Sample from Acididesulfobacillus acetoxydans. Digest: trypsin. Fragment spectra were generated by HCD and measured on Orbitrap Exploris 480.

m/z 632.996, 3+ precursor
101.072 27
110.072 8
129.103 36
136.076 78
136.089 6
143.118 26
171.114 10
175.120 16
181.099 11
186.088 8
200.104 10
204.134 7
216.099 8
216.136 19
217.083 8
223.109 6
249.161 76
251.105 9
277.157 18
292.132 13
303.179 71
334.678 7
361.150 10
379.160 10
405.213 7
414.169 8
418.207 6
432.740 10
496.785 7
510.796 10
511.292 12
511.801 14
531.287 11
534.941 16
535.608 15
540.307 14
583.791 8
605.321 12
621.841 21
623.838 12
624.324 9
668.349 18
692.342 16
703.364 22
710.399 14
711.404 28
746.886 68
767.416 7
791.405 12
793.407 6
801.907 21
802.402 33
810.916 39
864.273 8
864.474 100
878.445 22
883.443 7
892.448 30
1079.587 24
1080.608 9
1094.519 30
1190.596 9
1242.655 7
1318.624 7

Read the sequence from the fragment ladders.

Neutral mass 1895.966 Da (precursor m/z 632.996, 3+).

y ions: C-terminus first, starting mass water plus a proton (19.018):
y1 175.120: +156.102 = R
y2 303.179: +128.059 = Q
y3 418.207: +115.028 = D
y4 531.287: +113.080 = L/I
y5 668.349: +137.062 = H
y6 767.416: +99.067 = V
y7 864.474: +97.058 = P
y9 1079.587: +215.113 = possibly K + S (order not shown)
y10 1242.655: +163.068 = Y
Delta (MH+ - last y): 654.32 = unidentified residues

b-ion ladder, read starting at the N-terminus, from a single proton (1.007):
b2 277.157: +276.150 = possibly L/I + Y (order not shown)
b3 405.213: +128.056 = Q

Joining the ladders at b 405.213 and y 1242.655: 250.11 = possibly S + Y (order not shown)

Sequence with mass gaps: <276.150>Q<250.11>Y<215.113>PVHLDQR. I and L are not distinguished.

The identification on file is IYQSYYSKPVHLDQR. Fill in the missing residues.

- IY: calculated 276.147, observed 276.150
- SY: calculated 250.095, observed 250.11
- SK: calculated 215.127, observed 215.113
Whole peptide: calculated 1895.953 Da, measured 1895.966.

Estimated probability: 0.99
Matched peaks: 864.47: y7, 136.08: imm. Y, 249.16: a2, 303.18: y2, 746.89: y12²⁺, 810.92: y13²⁺, 802.40: y13-NH3²⁺, 892.45: y14²⁺, 101.07: imm. Q, 1079.59: y9, 703.36: y11²⁺, 621.84: y10²⁺, 801.91: y13-H2O²⁺, 216.14: internal SK, 277.16: b2, 668.35: y5, 175.12: y1, 540.31: y9²⁺, 292.13: internal YQ, 531.29: y4, 379.16: internal YQS, 432.74: y7²⁺, 361.15: internal YQS-H2O, 251.11: internal SY, 216.10: internal QS, 110.07: imm. H, 414.17: internal SYY, 334.68: y5²⁺, 767.42: y6, 496.79: y8²⁺, 1242.66: y10, 405.21: b3, 883.44: y14-H2O²⁺, 223.11: internal SY-CO, 418.21: y3
Looks chimeric with: AVSESVSSWQGK (2+), giving 171.11: b2, 204.13: y2, 692.34: y6, 791.41: y7, 878.45: y8, 1094.52: y10